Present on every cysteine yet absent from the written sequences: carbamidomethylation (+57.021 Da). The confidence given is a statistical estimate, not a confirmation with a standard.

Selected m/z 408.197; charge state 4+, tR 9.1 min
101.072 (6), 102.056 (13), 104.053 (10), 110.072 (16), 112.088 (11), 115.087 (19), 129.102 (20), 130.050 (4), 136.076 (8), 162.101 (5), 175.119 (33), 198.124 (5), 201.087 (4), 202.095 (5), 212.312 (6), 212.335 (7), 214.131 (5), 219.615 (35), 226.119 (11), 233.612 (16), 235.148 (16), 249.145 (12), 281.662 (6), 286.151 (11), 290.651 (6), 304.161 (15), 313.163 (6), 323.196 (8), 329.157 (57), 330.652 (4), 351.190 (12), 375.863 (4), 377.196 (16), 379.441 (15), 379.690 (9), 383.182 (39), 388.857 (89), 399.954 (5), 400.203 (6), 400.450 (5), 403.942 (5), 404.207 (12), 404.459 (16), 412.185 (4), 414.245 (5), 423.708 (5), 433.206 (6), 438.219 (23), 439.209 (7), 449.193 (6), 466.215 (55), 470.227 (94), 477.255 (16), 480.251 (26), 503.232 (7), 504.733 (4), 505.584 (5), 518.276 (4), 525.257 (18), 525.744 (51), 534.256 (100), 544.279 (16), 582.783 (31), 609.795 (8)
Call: DGRHPQGEQMYRR
Match confidence: high
Matched intensity: 67%
Bonds covered: 8 of 12
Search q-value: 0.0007
Neutral mass: 1628.759 Da
Peak labels: 101.072 [Q immonium] | 102.056 [E immonium] | 104.053 [M immonium] | 110.072 [H immonium] | 112.088 [R-NH3 immonium] | 136.076 [Y immonium] | 175.119 [y1] | 198.124 [int. PQ-CO] | 214.131 [int. GR] | 226.119 [int. PQ] | 233.612 [b4 2+] | 313.163 [y4 2+] | 329.157 [b3] | 351.190 [int. GRH] | 377.196 [y5 2+] | 379.441 [y12 4+] | 379.690 [y12 4+ iso1] | 388.857 [y9 3+] | 403.942 [precursor-NH3 4+] | 412.185 [int. PQGE] | 433.206 [y6-NH3 2+] | 438.219 [a4] | 449.193 [b4-NH3] | 466.215 [b4] | 470.227 [y7 2+] | 477.255 [y3-NH3] | 503.232 [b9 2+] | 505.584 [y12 3+] | 525.744 [y8-NH3 2+] | 534.256 [y8 2+] | 582.783 [y9 2+]

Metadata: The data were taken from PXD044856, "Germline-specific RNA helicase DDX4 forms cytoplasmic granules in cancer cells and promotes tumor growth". The sample is from Homo sapiens. Enzymatic digestion was performed using trypsin. The fragmentation method was HCD, and the measurements were made on LTQ Orbitrap Elite.